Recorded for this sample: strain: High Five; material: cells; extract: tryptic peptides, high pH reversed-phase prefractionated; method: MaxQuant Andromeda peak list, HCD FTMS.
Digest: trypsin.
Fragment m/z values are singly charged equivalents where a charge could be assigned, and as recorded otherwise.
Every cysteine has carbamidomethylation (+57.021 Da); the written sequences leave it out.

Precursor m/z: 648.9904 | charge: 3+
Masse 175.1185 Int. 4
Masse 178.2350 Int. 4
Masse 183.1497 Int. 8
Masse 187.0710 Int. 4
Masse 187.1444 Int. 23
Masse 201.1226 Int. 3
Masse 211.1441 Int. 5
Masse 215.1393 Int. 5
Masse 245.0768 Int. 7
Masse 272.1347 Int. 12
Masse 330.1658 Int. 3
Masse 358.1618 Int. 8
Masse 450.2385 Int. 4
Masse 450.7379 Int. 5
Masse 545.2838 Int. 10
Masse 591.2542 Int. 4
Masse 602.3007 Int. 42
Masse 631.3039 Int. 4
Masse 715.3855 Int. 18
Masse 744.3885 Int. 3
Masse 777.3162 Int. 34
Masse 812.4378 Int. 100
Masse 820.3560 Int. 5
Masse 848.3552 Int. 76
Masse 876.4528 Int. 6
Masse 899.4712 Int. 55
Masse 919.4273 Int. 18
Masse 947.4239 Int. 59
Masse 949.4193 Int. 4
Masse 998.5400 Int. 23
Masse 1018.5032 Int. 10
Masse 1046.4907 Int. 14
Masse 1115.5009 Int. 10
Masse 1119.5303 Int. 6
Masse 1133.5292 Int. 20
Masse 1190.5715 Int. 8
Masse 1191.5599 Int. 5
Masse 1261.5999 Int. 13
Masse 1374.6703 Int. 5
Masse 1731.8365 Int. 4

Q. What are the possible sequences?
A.
1. RN[Deamidated]DGFGEAVVSPLGGGAGGAR: firm

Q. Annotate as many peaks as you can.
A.
y(1): 175.1185
int PL-CO: 183.1497
int GE: 187.0710
int PL: 211.1441
b(2): 272.1347
y(11)++: 450.2385
y(7): 545.2838
b(5): 591.2542
y(8): 602.3007
y(9): 715.3855
b(7): 777.3162
y(10): 812.4378
a(8): 820.3560
b(8): 848.3552
y(11): 899.4712
a(9): 919.4273
b(9): 947.4239
y(12): 998.5400
a(10): 1018.5032
b(10): 1046.4907
b(11): 1133.5292